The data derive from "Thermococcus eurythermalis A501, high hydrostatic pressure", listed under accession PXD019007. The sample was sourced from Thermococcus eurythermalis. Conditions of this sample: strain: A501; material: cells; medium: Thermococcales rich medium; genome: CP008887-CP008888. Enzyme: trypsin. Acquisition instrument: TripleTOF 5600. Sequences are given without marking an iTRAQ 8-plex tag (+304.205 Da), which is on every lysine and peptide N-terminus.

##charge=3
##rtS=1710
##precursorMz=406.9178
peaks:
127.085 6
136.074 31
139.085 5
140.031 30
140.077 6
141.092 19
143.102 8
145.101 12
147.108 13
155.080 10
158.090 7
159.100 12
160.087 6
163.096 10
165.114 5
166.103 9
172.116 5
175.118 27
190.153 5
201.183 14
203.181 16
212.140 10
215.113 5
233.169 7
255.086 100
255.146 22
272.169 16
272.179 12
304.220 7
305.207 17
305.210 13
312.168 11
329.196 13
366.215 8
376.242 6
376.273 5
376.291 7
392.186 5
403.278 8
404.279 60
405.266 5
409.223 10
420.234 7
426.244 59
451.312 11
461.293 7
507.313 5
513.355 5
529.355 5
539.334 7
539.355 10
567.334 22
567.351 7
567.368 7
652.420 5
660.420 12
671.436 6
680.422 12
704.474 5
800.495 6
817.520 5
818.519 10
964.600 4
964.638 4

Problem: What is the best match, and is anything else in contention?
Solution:
1. VYLIPGPR: 0.99

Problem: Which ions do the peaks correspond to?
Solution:
- imm Y, 136.074
- y1-NH3+, 158.090
- y1+, 175.118
- y2-NH3+, 255.146
- y2+, 272.169
- tag ion, 305.210
- y3-NH3+, 312.168
- y3+, 329.196
- a1+, 376.291
- b1+, 404.279
- y4-NH3+, 409.223
- y4+, 426.244
- y5+, 539.334
- a2+, 539.355
- b2+, 567.351
- y6+, 652.420
- b3+, 680.422